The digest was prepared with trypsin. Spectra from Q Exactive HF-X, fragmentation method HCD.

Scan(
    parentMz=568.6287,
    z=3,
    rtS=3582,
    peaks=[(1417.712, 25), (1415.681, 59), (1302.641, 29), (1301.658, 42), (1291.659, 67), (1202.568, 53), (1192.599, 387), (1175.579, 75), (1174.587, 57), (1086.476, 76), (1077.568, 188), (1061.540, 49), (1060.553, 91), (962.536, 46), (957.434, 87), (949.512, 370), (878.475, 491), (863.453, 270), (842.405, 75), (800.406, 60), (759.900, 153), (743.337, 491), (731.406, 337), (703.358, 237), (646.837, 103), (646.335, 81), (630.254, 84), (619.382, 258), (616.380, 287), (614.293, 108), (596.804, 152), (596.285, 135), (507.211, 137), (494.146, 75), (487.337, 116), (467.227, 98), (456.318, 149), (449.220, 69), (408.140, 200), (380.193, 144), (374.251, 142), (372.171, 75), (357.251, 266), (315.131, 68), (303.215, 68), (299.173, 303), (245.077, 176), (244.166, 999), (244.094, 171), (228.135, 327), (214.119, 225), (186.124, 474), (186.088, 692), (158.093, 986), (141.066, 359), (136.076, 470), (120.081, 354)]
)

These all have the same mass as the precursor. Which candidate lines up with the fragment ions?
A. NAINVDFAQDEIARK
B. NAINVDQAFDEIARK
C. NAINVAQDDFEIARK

Answer: B, NAINVDQAFDEIARK. Count the b and y ions that match: 14 for A, 16 for B and 13 for C.

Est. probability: 99%
What each peak is: 120.081 is imm(F), 158.093 is a2, 186.088 is b2, 186.124 is internal NV-CO, 214.119 is internal NV, 228.135 is internal IN, 244.094 is internal DQ, 245.077 is internal DE, 299.173 is b3, 303.215 is y2, 315.131 is internal DQA, 374.251 is y3, 487.337 is y4, 596.804 is y10^2+, 616.380 is y5, 646.335 is y11^2+, 646.837 is y11^2+ iso1, 703.358 is y12^2+, 731.406 is y6, 759.900 is y13^2+, 878.475 is y7, 949.512 is y8, 1060.553 is y9-NH3, 1077.568 is y9, 1174.587 is y10-H2O, 1175.579 is y10-NH3, 1192.599 is y10, 1291.659 is y11